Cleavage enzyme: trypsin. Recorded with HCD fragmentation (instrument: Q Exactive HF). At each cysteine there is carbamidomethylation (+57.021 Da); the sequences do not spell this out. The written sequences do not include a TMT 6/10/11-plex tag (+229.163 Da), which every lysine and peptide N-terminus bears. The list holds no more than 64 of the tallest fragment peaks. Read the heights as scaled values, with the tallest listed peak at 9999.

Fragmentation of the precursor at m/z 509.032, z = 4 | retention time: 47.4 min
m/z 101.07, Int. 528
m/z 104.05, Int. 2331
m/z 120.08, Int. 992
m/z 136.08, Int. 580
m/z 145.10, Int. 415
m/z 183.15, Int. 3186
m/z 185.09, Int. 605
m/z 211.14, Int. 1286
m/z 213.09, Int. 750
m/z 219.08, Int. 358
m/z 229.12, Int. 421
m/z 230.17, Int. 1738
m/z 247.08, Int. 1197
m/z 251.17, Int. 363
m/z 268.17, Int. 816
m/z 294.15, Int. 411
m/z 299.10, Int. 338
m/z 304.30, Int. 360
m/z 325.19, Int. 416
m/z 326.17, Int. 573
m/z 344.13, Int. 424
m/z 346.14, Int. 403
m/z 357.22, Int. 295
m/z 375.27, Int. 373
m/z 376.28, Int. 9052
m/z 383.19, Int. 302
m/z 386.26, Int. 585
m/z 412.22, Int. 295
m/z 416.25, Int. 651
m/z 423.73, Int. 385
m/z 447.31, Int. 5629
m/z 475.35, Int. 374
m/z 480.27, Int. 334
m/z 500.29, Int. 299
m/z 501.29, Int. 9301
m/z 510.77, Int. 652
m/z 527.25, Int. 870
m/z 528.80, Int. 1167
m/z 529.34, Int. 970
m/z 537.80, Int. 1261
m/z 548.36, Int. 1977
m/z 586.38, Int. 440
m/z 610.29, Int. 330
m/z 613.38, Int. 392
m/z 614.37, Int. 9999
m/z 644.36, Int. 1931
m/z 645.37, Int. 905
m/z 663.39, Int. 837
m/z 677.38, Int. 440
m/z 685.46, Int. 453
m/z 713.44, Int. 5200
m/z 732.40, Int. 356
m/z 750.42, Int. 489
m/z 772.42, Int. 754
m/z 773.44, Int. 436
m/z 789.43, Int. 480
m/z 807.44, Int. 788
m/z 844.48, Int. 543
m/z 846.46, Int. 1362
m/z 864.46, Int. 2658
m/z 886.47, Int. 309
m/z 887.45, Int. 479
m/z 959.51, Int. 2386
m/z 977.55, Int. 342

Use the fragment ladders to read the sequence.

The precursor at m/z 509.032 with charge 4+ has a neutral mass of 2032.099 Da.

The y series is read from the C-terminus and starts from water plus a proton (19.018):
y1 376.28: +357.26 = K(+229.16)
y2 447.31: +71.03 = A
y3 548.36: +101.05 = T
y4 663.39: +115.03 = D
y5 750.42: +87.03 = S
y6 807.44: +57.02 = G
y7 864.46: +57.02 = G
y8 977.55: +113.09 = L/I
What is left from the last y ion to MH+: 1055.56 = residues not identified by this step

Start at 1.007 (a proton) and follow the b series from the N-terminus:
b 386.26: +385.25 = a mass that would fit R, or G + V, after taking off the terminal +229.16
b 501.29: +115.03 = D
b 614.37: +113.08 = L/I
b 713.44: +99.07 = V
b 844.48: +131.04 = M
b 959.51: +115.03 = D

The complement of y 977.55 lies 97.05 from b 959.51: P

Result: (385.25 Da)DLVMDPLGGSDTAK, incomplete where a mass is shown. L stands for leucine or isoleucine, which have the same mass.

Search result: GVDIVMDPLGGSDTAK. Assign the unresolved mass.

385.25 = [TMT6plex]-GV (calculated 385.253)
Whole peptide: calculated 2032.092 Da, measured 2032.099.

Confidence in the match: 0.99
Interpreted peaks: 376.28 [y1], 447.31 [y2], 548.36 [y3], 663.39 [y4], 750.42 [y5], 807.44 [y6], 864.46 [y7], 977.55 [y8], 537.80 [y9++], 386.26 [b2], 501.29 [b3], 614.37 [b4], 713.44 [b5], 844.48 [b6], 959.51 [b7], 645.37 [y4-H2O], 732.40 [y5-H2O], 789.43 [y6-H2O], 846.46 [y7-H2O], 423.73 [y7-H2O++], 480.27 [y8-H2O++], 528.80 [y9-H2O++], 586.38 [a4], 183.15 [internal-PL-CO], 185.09 [internal-DP-CO], 211.14 [internal-PL], 213.09 [internal-DP], 219.08 [internal-MD-CO], 229.12 [internal-DI], 247.08 [internal-MD], 268.17 [internal-PLG], 325.19 [internal-PLGG], 326.17 [internal-DPL], 344.13 [internal-MDP], 346.14 [internal-VMD], 383.19 [internal-DPLG], 412.22 [internal-PLGGS], 527.25 [internal-PLGGSD], 104.05 [immonium M], 230.17 [intact tag]